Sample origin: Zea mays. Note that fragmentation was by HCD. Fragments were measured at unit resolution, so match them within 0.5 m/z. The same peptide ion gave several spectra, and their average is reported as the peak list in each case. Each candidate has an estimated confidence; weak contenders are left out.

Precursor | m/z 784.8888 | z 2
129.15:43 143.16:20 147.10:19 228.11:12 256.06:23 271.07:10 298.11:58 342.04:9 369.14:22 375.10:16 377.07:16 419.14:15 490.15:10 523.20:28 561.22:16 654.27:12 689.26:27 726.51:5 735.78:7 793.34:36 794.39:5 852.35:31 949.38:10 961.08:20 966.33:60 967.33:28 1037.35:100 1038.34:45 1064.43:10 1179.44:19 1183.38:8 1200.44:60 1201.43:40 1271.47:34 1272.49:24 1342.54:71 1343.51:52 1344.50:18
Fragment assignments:
375.10  y(3)
561.22  y(5)
689.26  y(6)
852.35  y(7)
966.33  y(8)
1037.35  y(9)
1200.44  y(10)
1271.47  y(11)
1342.54  y(12)
298.11  b(3)
369.14  b(4)
949.38  y(8)-17
1183.38  y(10)-17
967.33  y(8) M+1
1038.34  y(9) M+1
1201.43  y(10) M+1
1272.49  y(11) M+1
1343.51  y(12) M+1
Suggested sequence: IIAAYANYQDAAER (confidence 0.99)
Mods: none; Intensity explained: 68%; Bonds covered: 9 of 13